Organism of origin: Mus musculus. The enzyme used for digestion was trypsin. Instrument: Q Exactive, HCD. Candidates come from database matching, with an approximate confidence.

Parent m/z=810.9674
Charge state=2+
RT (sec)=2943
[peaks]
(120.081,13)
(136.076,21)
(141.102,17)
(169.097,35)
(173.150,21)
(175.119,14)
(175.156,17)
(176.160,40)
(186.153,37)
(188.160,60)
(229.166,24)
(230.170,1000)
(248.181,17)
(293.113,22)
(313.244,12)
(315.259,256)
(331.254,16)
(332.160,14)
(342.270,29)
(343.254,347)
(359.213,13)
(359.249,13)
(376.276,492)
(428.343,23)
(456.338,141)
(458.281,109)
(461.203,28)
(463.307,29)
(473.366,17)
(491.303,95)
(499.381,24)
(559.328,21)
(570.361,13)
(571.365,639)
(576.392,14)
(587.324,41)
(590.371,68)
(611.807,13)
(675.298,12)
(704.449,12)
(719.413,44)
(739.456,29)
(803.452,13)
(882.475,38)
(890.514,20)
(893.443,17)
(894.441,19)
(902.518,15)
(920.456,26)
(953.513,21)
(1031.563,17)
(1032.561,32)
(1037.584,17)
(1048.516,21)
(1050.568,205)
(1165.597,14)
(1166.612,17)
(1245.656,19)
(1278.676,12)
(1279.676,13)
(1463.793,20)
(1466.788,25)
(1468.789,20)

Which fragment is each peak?
376.276,y1 +K(tmt)
491.303,y2 +D
590.371,y3 +V
719.413,y4 +Q(deam)
882.475,y5 +Y
953.513,y6 +A
1050.568,y7 +P
1165.597,y8 +D
1278.676,y9 +L
343.254,b1 +(tmt)-I
456.338,b2 +L
571.365,b3 +D
739.456,b5 +PA
902.518,b6 +Y
1031.563,b7 +Q(deam)
1245.656,b9 +VD
359.249,y1-17
1032.561,y7-18
315.259,a1
428.343,a2
141.102,int(PA-28)
169.097,int(PA)
293.113,int(YQ(deam))
332.160,int(PAY)
461.203,int(PAYQ(deam))
675.298,int(PAYQ(deam)VD)
136.076,imm(Y)
230.170,cleaved tag
1279.676,y9 13C

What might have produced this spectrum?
{"(tmt)-ILDPAYQ(deam)VDK(tmt)": "high"}

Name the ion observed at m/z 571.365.
The peak at m/z 571.365 belongs to b3, i.e. the first 3 residues (ILD), charge 1+.

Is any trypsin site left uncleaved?
Missed sites: 0.

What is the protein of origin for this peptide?
Myosin-binding protein C, slow-type (Mybpc1, A0A571BEN1), residues 244 to 253.

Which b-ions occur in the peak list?
b1, b2, b3, b5, b6, b7 and b9.